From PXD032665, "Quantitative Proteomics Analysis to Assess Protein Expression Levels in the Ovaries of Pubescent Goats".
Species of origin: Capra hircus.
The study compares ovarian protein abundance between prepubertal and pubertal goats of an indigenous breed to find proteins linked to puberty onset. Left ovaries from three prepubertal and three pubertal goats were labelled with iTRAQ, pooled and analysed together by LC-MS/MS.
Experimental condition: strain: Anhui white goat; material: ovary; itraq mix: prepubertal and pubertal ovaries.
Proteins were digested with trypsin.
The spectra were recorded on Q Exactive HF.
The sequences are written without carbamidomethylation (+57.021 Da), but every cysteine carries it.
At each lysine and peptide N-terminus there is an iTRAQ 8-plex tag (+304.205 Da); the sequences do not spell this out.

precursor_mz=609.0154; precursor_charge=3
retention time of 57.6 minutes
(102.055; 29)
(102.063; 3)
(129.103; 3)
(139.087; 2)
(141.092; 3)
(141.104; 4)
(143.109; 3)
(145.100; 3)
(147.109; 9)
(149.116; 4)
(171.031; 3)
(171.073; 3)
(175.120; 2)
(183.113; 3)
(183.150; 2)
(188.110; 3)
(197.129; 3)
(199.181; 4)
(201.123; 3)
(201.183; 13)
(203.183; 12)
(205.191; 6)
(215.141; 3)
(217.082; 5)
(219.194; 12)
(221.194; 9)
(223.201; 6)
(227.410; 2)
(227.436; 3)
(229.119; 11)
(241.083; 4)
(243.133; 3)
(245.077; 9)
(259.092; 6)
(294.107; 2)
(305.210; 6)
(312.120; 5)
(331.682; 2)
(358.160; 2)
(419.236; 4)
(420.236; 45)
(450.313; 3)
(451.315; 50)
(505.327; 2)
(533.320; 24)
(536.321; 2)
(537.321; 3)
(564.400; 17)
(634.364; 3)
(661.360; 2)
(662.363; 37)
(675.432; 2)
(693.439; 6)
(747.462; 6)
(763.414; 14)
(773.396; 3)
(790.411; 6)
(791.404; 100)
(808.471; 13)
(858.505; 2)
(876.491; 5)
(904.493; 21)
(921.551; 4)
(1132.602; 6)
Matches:
1) DIEEIIDELK 0.99
Chemical formula: C67[13C]14H137N17[15N]2O27
Error: -5.4 ppm
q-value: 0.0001
Residues whose order the peaks leave open: none
Peak annotations:
102.055  imm(E)
201.123  int(ID-CO)
217.082  int(DE-CO)
229.119  int(ID)
241.083  int(EE-H2O)
243.133  int(IE)
245.077  int(DE)
259.092  int(EE)
305.210  intact tag
358.160  int(IDE)
420.236  b1
451.315  y1
505.327  a2
533.320  b2
564.400  y2
634.364  a3
662.363  b3
675.432  y3-H2O
693.439  y3
763.414  a4
773.396  b4-H2O
791.404  b4
808.471  y4
876.491  a5
904.493  b5
921.551  y5
1132.602  b7